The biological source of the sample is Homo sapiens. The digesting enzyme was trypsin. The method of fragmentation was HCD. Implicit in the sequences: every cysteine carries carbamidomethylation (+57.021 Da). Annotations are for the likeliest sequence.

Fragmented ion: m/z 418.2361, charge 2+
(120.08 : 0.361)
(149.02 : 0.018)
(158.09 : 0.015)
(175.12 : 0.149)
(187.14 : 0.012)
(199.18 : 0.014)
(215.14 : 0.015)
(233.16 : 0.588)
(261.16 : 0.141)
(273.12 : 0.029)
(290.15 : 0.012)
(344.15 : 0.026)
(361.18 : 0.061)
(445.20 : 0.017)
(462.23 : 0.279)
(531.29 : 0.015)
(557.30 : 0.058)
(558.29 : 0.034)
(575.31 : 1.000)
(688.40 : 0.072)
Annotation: 175.12 [y1 +R], 290.15 [y2 +D], 361.18 [y3 +A], 462.23 [y4 +T], 575.31 [y5 +L], 688.40 [y6 +I], 261.16 [b2 +FI], 158.09 [y1-NH3], 273.12 [y2-NH3], 344.15 [y3-NH3], 445.20 [y4-NH3], 557.30 [y5-H2O], 558.29 [y5-NH3], 233.16 [a2], 187.14 [internal-LT-CO], 215.14 [internal-LT], 120.08 [immonium F]
Proposed peptide: FILTADR
Estimated probability: 0.99
Mods: none; Molecular formula: C38H62N10O11; Precursor error: -2.8 ppm; Source protein: tRNA (guanine-N(7)-)-methyltransferase non-catalytic subunit WDR4 (WDR4, P57081)